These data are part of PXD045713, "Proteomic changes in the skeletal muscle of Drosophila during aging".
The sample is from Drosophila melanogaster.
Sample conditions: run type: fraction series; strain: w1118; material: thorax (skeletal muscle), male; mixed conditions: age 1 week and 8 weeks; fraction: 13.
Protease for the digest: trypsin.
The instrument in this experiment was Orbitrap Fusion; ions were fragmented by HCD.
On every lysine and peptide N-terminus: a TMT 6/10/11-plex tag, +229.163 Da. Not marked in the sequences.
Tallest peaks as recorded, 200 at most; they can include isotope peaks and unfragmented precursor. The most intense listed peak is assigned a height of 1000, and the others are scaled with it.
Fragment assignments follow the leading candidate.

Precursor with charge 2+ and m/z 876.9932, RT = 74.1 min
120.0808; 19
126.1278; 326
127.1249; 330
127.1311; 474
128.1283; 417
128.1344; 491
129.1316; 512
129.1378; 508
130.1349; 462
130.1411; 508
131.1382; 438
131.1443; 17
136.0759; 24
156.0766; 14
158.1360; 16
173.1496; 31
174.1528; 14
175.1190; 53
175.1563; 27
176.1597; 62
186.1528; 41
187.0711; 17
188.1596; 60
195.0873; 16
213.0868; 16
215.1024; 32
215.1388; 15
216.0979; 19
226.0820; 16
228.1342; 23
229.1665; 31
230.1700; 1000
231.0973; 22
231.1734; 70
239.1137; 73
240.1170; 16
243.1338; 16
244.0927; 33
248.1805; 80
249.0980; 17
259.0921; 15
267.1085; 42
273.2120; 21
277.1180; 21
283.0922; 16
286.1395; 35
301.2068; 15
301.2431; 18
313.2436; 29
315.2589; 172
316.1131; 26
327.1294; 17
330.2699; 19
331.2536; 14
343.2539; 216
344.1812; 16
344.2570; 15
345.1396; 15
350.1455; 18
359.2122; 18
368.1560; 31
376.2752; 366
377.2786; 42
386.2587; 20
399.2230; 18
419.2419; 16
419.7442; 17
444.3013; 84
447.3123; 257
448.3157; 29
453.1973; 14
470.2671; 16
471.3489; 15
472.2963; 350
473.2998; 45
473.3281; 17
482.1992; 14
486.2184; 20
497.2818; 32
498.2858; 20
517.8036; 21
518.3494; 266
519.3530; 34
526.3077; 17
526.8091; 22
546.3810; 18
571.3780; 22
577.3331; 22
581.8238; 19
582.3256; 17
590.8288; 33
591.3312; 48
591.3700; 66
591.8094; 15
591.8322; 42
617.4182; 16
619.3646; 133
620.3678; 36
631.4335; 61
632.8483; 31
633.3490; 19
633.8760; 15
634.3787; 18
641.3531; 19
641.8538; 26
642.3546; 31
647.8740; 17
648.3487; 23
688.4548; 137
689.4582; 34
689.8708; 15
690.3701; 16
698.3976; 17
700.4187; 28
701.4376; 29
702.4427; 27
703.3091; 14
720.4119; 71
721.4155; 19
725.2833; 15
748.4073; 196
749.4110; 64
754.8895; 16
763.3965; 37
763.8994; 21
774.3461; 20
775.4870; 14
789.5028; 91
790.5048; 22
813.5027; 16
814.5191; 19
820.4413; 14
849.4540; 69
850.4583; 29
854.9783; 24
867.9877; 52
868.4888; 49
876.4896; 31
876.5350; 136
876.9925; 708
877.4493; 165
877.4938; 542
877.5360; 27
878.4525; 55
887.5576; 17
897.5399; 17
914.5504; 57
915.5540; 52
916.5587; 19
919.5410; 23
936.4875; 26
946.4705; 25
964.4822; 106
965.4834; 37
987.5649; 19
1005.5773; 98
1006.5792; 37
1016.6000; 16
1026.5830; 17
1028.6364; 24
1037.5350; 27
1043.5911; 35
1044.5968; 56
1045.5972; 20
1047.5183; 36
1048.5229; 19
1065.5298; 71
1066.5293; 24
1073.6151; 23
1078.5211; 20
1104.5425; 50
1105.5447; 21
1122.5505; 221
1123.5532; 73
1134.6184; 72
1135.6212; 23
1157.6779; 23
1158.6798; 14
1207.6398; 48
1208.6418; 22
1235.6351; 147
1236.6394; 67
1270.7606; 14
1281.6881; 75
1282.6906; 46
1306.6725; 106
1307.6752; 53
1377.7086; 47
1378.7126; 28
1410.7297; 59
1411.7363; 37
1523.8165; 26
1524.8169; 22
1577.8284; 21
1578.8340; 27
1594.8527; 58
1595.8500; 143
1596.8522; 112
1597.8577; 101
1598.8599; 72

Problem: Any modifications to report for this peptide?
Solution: Negative.

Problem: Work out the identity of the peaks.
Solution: 376.2752 y1, 447.3123 y2, 518.3494 y3, 631.4335 y4, 688.4548 y5, 789.5028 y6, 1005.5773 y8, 1134.6184 y9, 1281.6881 y10, 641.3531 y10(2+), 1410.7297 y11, 343.2539 b1, 472.2963 b2, 619.3646 b3, 748.4073 b4, 964.4822 b6, 1065.5298 b7, 1122.5505 b8, 1235.6351 b9, 1306.6725 b10, 1377.7086 b11, 987.5649 y8-18, 946.4705 b6-18, 1047.5183 b7-18, 1104.5425 b8-18, 315.2589 a1, 444.3013 a2, 591.3700 a3, 720.4119 a4, 936.4875 a6, 1037.5350 a7, 1207.6398 a9, 867.9877 precursor-18(2+), 876.9925 precursor(2+), 231.0973 internal-EE-28, 259.0921 internal-EE, 277.1180 internal-EF, 120.0808 F immonium, 230.1700 whole tag, 126.1278 tag reporter, 127.1249 tag reporter, 127.1311 tag reporter, 128.1283 tag reporter, 128.1344 tag reporter, 129.1316 tag reporter, 129.1378 tag reporter, 130.1349 tag reporter, 130.1411 tag reporter, 131.1382 tag reporter, 131.1443 tag reporter, 231.1734 whole tag iso1, 344.2570 b1 iso1, 377.2786 y1 iso1, 448.3157 y2 iso1, 473.2998 b2 iso1, 519.3530 y3 iso1, 620.3678 b3 iso1, 641.8538 y10(2+) iso1, 642.3546 y10(2+) iso2, 689.4582 y5 iso1, 721.4155 a4 iso1, 749.4110 b4 iso1, 790.5048 y6 iso1, 868.4888 precursor-18(2+) iso1, 877.4938 precursor(2+) iso1, 965.4834 b6 iso1, 1006.5792 y8 iso1, 1048.5229 b7-18 iso1, 1066.5293 b7 iso1, 1105.5447 b8-18 iso1, 1123.5532 b8 iso1, 1135.6212 y9 iso1, 1208.6418 a9 iso1, 1236.6394 b9 iso1, 1282.6906 y10 iso1, 1307.6752 b10 iso1, 1378.7126 b11 iso1, 1411.7363 y11 iso1

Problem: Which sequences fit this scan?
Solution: LEFEESTGIAAK (99%)

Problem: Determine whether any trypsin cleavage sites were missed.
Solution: None.

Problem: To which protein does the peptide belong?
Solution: LD12396p (CG5515, Q95RT3), residues 161 to 172; it is shared, with other genes numbering 1.

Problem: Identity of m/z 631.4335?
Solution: Identity of m/z 631.4335: y4 - the last 4 residues (IAAK), charge 1+.